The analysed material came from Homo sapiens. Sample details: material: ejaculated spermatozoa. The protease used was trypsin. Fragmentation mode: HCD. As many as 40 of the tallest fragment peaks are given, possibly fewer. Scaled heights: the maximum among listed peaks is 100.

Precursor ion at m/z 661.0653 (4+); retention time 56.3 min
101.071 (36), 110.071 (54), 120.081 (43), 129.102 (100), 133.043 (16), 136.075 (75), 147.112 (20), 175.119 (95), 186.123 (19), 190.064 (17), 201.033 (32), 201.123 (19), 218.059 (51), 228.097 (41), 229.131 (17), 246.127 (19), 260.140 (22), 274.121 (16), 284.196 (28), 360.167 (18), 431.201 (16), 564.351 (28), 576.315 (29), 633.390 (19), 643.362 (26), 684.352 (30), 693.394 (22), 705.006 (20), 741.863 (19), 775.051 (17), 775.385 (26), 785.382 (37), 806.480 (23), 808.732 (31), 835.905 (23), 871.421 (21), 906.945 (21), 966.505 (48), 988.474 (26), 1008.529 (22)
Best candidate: GC(cam)TPLHYAATSDTDGKC(cam)LEYLLR, 0.99
Mods: carbamidomethylation on C2 and carbamidomethylation on C17
Precursor error: +0.3 ppm
Share of listed intensity explained: 63%
Bonds covered: 16 of 22
Source protein: Serine/threonine-protein phosphatase 6 regulatory ankyrin repeat subunit A (ANKRD28, O15084)
Organism: Homo sapiens
Neutral mass: 2640.232 Da
Order taken from the database: G1-C2, P4-L5, T13-D14, G15-K16, Y20-L22
Fragment assignments:
101.071 36 ?
110.071 54 imm H
120.081 43 ?
129.102 100 ?
133.043 16 imm C(cam)
136.075 75 imm Y
147.112 20 ?
175.119 95 y1+
186.123 19 int GK
190.064 17 a2+
201.033 32 ?
201.123 19 ?
218.059 51 b2+
228.097 41 ?
229.131 17 ?
246.127 19 int C(cam)L-CO
260.140 22 ?
274.121 16 int C(cam)L
284.196 28 ?
360.167 18 ?
431.201 16 ?
564.351 28 y4+
576.315 29 y9++
633.390 19 ?
643.362 26 ?
684.352 30 y11++
693.394 22 y5+
705.006 20 y18+++
741.863 19 y12++
775.051 17 y20+++
775.385 26 y20+++ 13C
785.382 37 y13++
806.480 23 y6+
808.732 31 y21+++
835.905 23 y14++
871.421 21 y15++
906.945 21 y16++
966.505 48 y7+
988.474 26 y17++
1008.529 22 ?